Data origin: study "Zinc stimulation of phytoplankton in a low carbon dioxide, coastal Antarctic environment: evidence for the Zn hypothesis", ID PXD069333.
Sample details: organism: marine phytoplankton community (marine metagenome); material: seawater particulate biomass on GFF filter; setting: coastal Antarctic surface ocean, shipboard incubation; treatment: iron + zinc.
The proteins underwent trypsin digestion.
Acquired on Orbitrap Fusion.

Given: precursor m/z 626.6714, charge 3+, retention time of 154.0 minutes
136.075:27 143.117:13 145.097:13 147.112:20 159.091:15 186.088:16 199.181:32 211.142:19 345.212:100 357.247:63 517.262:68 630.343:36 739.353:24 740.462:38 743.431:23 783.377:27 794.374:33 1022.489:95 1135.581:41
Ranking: unassigned